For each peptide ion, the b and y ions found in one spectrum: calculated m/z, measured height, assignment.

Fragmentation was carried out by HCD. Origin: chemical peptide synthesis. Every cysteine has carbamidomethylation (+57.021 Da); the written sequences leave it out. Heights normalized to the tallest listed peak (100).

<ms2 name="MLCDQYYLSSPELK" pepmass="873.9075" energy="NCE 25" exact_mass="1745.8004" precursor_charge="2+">
<mzs>147.113 245.132 260.197 389.239 405.162 486.292 520.189 573.324 614.316 648.248 660.356 751.845 773.440 808.387 811.311 936.504 974.375 1087.459 1099.567 1174.491 1227.626 1261.523 1342.652 1487.618 1502.683 1615.767</mzs>
<intensities>12 40 19 4 42 91 21 60 2 21 99 49 74 13 24 100 15 12 64 6 23 4 45 1 42 2</intensities>
<assignment>"y1" "b2" "y2" "y3" "b3" "y4" "b4" "y5" "y10++" "b5" "y6" "y12++" "y7" "y13++" "b6" "y8" "b7" "b8" "y9" "b9" "y10" "b10" "y11" "b12" "y12" "y13"</assignment>
</ms2>

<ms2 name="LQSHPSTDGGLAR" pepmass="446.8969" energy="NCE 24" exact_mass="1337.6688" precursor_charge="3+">
<mzs>175.119 180.124 208.634 237.145 242.150 246.156 294.659 325.666 359.240 376.190 416.262 433.704 437.225 462.215 466.241 473.283 505.754 549.270 588.310 613.300 650.326 689.358 751.373 776.390 866.400 873.442 980.443</mzs>
<intensities>5 2 1 4 27 12 2 7 6 1 11 7 59 2 15 41 17 100 23 77 2 19 1 10 2 70 2</intensities>
<assignment>"y1" "y3++" "y4++" "y5++" "b2" "y2" "y6++" "b6++" "y3" "b7++" "y4" "b8++" "y9++" "b9++" "b4" "y5" "y10++" "y11++" "y6" "y12++" "b6" "y7" "b7" "y8" "b8" "y9" "b10"</assignment>
</ms2>

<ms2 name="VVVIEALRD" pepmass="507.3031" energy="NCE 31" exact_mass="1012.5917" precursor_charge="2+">
<mzs>199.144 290.146 298.213 358.701 403.230 411.297 474.267 603.310 716.394 815.462 914.531</mzs>
<intensities>64 3 20 3 5 2 19 55 60 100 8</intensities>
<assignment>"b2" "y2" "b3" "y6++" "y3" "b4" "y4" "y5" "y6" "y7" "y8"</assignment>
</ms2>

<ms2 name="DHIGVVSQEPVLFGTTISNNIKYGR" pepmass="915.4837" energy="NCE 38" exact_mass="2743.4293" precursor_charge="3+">
<mzs>175.119 232.140 253.093 311.171 354.687 366.177 395.204 423.199 476.254 483.238 522.267 523.299 531.764 621.336 636.383 708.367 750.426 790.409 792.431 836.426 864.469 951.501 965.469 1064.585 1161.590 1165.632 1266.680 1274.674 1323.702 1470.770 1583.854 1779.975</mzs>
<intensities>16 11 100 3 2 32 15 29 6 4 43 19 4 34 5 10 9 2 2 10 10 37 37 15 12 15 7 4 27 20 7 3</intensities>
<assignment>"y1" "y2" "b2" "b6++" "b7++" "b3" "y3" "b4" "y8++" "b9++" "b5" "y4" "b10++" "b6" "y5" "b7" "y6" "b15++" "y14++" "b8" "y7" "y8" "b9" "y9" "b11" "y10" "y11" "b12" "y12" "y13" "y14" "y16"</assignment>
</ms2>

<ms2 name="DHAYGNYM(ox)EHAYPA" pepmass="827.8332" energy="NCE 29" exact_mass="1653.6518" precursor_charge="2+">
<mzs>187.108 253.093 324.130 350.171 487.194 544.215 558.267 617.733 653.251 658.258 734.783 770.320 783.309 821.321 834.345 968.357 997.408 1097.399 1111.451 1168.473 1234.458 1305.495 1331.536 1402.573 1468.559</mzs>
<intensities>71 100 66 18 15 3 4 45 58 4 40 3 2 4 2 3 1 6 1 6 3 5 4 4 3</intensities>
<assignment>"y2" "b2" "b3" "y3" "b4" "b5" "y5" "b10++" "b11++" "b6" "b12++" "y13++" "b13++" "b7" "y7" "b8" "y8" "b9" "y9" "y10" "b10" "b11" "y11" "y12" "b12"</assignment>
</ms2>

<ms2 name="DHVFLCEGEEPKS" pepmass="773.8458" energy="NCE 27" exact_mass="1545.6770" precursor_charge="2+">
<mzs>234.145 253.093 331.198 352.162 460.240 499.230 612.314 646.304 716.332 721.324 772.345 775.347 901.387 935.378 958.409 1048.462 1087.451 1195.530 1216.494 1294.598</mzs>
<intensities>5 100 40 81 5 21 18 11 13 4 4 6 4 19 4 21 7 52 21 20</intensities>
<assignment>"y2" "b2" "y3" "b3" "y4" "b4" "b5" "y6" "y12++" "b12++" "b6" "y7" "b7" "y8" "b8" "y9" "b9" "y10" "b10" "y11"</assignment>
</ms2>